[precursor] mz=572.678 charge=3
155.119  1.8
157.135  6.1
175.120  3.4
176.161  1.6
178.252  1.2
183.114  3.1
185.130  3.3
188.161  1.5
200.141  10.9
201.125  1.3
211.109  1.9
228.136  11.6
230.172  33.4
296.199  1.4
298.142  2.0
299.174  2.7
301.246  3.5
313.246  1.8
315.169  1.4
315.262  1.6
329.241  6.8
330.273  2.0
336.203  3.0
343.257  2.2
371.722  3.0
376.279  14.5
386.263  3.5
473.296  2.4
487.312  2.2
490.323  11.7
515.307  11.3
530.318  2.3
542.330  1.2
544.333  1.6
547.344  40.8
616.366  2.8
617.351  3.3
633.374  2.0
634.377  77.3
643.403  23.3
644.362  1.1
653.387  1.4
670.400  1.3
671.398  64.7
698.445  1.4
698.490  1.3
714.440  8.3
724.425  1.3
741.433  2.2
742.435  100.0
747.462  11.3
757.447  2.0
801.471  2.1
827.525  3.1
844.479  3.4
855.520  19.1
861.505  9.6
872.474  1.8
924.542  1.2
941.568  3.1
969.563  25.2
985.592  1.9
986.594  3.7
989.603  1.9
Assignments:
y1 376.279
y2 490.323
y3 547.344
y4 634.377
y5 747.462
y6 861.505
b1 329.241
b2 386.263
b3 515.307
b5 671.398
b6 742.435
b7 855.520
b8 969.563
y2-17 473.296
y3-17 530.318
y4-18 616.366
y4-17 617.351
y6-17 844.479
b5-18 653.387
b6-18 724.425
a1 301.246
a3 487.312
a5 643.403
a6 714.440
a7 827.525
a8 941.568
AI-28 internal 157.135
IS-18 internal 183.114
AI internal 185.130
IN-28 internal 200.141
IS internal 201.125
IN internal 228.136
AIN internal 299.174
NIS internal 315.169
whole tag 230.172
Sequence: [TMT6plex]-VGEGVAINISGNK[TMT6plex]
Assignment confidence: 99%
Mods: a TMT 6/10/11-plex tag on the N-terminus and a TMT 6/10/11-plex tag on K13 | Theoretical neutral mass: 1714.9983 Da | Backbone bonds with an ion: 11 of 12 | Source protein: Phosphoribosylformylglycinamidine synthase (Dhaf_1471, B8FNZ8) | Location: 1258-1270 | Stretches of unproven order: G4-V5

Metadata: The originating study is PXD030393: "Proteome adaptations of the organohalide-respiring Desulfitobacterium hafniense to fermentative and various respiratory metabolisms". Taxon: Desulfitobacterium hafniense DCB-2. Recorded for this sample: strain: DCB-2; material: cells; extract: OFF-Gel peptide fraction; fraction: 07. The protein sample was treated with trypsin for digestion. Tandem mass spectra were obtained on Orbitrap Fusion Lumos by means of HCD fragmentation.